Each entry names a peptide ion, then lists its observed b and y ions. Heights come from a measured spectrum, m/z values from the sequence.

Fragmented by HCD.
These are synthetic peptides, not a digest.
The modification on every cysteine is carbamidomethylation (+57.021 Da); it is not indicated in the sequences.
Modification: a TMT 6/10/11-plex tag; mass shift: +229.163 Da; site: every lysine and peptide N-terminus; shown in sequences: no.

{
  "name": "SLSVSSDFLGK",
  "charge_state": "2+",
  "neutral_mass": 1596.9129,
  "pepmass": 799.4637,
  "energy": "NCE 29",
  "peakList": [[790.451, 100, "b6"], [693.450, 72, "y4"], [905.478, 59, "b7"], [433.297, 44, "y2"], [982.541, 35, "y7"], [616.387, 34, "b4"], [430.286, 33, "b2"], [317.202, 27, "b1"], [517.318, 25, "b3"], [1168.641, 22, "y9"], [1165.630, 19, "b9"], [376.276, 17, "y1"], [808.477, 17, "y5"], [895.509, 15, "y6"], [546.381, 14, "y3"], [703.419, 14, "b5"], [1081.609, 12, "y8"], [1052.546, 12, "b8"], [1281.725, 8, "y10"], [1222.652, 7, "b10"]]
}

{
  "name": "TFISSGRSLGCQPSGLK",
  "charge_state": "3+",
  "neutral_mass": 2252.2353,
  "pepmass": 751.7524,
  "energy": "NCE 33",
  "peakList": [[730.466, 100, "y5"], [376.276, 70, "y1"], [331.218, 48, "b1"], [762.396, 42, "b12^2"], [962.020, 34, "y16^2"], [831.943, 33, "y14^2"], [478.286, 27, "b2"], [365.737, 24, "y5^2"], [591.370, 24, "b3"], [489.782, 22, "b7^2"], [546.381, 19, "y3"], [888.485, 19, "y15^2"], [633.413, 17, "y4"], [698.366, 14, "b11^2"], [678.402, 12, "b4"], [788.427, 12, "y13^2"], [939.491, 12, "b16^2"], [489.360, 10, "y2"], [882.949, 9, "b15^2"], [533.298, 8, "b8^2"], [589.840, 8, "b9^2"], [618.351, 7, "b10^2"], [744.911, 7, "y12^2"], [858.525, 6, "y6"], [1075.577, 6, "y8"], [765.434, 5, "b5"], [854.438, 5, "b14^2"], [716.401, 3, "y11^2"], [810.922, 3, "b13^2"], [1275.693, 3, "y10"], [429.766, 2, "y6^2"], [509.781, 2, "y7^2"], [822.456, 2, "b6"], [1018.555, 2, "y7"], [1188.661, 2, "y9"]]
}

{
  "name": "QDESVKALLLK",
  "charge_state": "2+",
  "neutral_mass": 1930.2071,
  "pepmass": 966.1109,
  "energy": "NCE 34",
  "peakList": [[376.276, 100, "y1"], [729.987, 95, "y9^2"], [473.256, 61, "b2"], [489.360, 58, "y2"], [721.935, 53, "b9^2"], [602.444, 42, "y3"], [778.477, 36, "b10^2"], [786.565, 30, "y5"], [787.500, 27, "y10^2"], [358.229, 26, "b1"], [602.298, 24, "b3"], [665.393, 23, "b8^2"], [715.528, 22, "y4"], [1145.657, 21, "b6"], [665.465, 20, "y8^2"], [788.399, 19, "b5"], [1329.778, 19, "b8"], [1216.694, 18, "b7"], [1143.823, 17, "y6"], [689.330, 16, "b4"], [1442.862, 16, "b9"], [608.851, 14, "b7^2"], [1555.946, 13, "b10"], [572.415, 12, "y6^2"], [573.332, 10, "b6^2"], [1573.993, 10, "y10"], [621.949, 9, "y7^2"], [1458.966, 8, "y9"], [1242.891, 7, "y7"]]
}

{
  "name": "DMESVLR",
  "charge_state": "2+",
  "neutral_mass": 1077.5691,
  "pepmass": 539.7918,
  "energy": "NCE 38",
  "peakList": [[175.119, 100, "y1"], [692.312, 60, "b4"], [791.381, 44, "b5"], [734.387, 36, "y6"], [605.280, 28, "b3"], [345.197, 26, "b1"], [474.303, 25, "y4"], [904.465, 15, "b6"], [476.238, 11, "b2"], [288.203, 6, "y2"], [603.346, 5, "y5"], [387.271, 3, "y3"]]
}

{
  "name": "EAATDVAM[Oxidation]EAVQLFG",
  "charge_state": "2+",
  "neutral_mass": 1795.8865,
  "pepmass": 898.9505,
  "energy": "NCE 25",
  "peakList": [[1333.651, 100, "b11"], [887.467, 94, "b7"], [816.430, 75, "b6"], [1234.582, 62, "b10"], [1163.545, 44, "b9"], [464.250, 37, "y4"], [1034.503, 37, "b8"], [336.192, 31, "y3"], [717.362, 19, "b5"], [1461.709, 19, "b12"], [223.108, 12, "y2"], [501.287, 12, "b3"]]
}